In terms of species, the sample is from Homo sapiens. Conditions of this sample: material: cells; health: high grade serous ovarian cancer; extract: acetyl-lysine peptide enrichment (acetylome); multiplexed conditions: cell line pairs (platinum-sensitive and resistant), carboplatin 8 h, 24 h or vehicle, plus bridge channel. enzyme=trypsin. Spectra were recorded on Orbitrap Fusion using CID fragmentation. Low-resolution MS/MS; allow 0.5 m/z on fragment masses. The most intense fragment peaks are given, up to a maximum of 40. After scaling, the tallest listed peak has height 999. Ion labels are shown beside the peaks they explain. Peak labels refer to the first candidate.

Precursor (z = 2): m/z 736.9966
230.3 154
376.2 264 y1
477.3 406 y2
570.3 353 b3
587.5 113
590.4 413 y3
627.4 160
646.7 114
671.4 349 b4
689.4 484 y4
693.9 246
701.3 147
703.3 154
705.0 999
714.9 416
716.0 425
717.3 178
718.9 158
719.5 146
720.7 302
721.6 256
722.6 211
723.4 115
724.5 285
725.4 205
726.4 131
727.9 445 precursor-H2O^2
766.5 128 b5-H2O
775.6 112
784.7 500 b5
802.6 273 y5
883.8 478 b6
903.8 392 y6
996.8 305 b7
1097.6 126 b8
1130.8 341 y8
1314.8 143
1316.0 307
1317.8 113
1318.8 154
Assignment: (tmt)-LGK(ac)TIVITK(tmt)
Match confidence: high, 99%
Not ruled out: none in contention
Modifications: a TMT 6/10/11-plex tag on the N-terminus, acetylation on K3 and a TMT 6/10/11-plex tag on K9
Molecular formula: C63[13C]8H127N13[15N]2O17
Calculated monoisotopic mass: 1471.9743 Da
Matched intensity: 48%
Backbone bonds with an ion: 7 of 8
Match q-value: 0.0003
Source protein: Zinc finger matrin-type protein 2 (ZMAT2, Q96NC0)
Location: 62-70
Organism: Homo sapiens
Precursor neutral mass: 1471.979 Da